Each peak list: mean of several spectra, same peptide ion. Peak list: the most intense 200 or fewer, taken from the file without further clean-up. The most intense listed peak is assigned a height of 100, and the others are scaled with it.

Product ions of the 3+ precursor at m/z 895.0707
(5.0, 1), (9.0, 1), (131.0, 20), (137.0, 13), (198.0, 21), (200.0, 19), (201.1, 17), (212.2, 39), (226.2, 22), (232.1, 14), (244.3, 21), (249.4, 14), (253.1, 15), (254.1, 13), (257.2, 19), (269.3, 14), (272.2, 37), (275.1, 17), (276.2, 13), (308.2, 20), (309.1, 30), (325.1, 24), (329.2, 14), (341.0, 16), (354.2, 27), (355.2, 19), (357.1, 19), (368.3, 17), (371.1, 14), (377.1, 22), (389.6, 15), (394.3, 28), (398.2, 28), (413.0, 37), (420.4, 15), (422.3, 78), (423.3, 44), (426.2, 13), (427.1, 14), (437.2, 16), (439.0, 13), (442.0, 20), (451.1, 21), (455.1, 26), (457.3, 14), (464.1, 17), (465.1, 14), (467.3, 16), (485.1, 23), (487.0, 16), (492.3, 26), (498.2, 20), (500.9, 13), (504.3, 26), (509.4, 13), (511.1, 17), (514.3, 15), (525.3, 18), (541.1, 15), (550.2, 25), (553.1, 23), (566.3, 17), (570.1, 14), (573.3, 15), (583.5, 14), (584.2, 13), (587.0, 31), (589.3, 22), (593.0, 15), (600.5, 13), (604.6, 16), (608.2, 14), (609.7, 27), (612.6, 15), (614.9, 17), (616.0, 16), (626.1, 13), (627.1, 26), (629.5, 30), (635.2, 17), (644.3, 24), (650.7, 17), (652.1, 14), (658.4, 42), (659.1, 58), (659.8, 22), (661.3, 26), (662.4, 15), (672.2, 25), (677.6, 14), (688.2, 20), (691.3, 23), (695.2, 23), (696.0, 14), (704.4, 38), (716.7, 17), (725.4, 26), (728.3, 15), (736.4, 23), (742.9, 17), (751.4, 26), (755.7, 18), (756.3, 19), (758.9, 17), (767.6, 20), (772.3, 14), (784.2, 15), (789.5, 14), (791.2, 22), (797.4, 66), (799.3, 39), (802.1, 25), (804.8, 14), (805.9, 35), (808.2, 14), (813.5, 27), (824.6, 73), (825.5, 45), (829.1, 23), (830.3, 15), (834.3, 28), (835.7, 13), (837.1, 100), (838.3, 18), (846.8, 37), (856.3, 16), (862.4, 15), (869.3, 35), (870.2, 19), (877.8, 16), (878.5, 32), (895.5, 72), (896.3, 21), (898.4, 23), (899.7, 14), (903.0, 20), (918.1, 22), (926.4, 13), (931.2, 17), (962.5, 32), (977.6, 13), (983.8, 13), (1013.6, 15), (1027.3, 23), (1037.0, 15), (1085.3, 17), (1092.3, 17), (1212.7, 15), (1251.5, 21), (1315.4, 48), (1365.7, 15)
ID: SAQSTGEQGTPPLNPQQYM(ox)ETM(ox)QK
Match confidence: high
Other contenders: n/a
PTMs: oxidation on M19 and oxidation on M22; Chemical formula: C110H175N31O43S2; Intensity explained: 13%; Cleavages seen: 9 of 23
Matched peaks: 275.1 = y2, 422.3 = y3, 799.3 = y6, 962.5 = y7, 1315.4 = y10, 658.4 = y10^2, 869.3 = y14^2, 661.3 = b7, 789.5 = b8, 797.4 = b16^2, 514.3 = b6-H2O, 772.3 = y12^2 or b8-NH3

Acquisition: The sample was taken from Zea mays. Fragmentation technique: HCD. Low-resolution MS/MS; allow 0.5 m/z on fragment masses.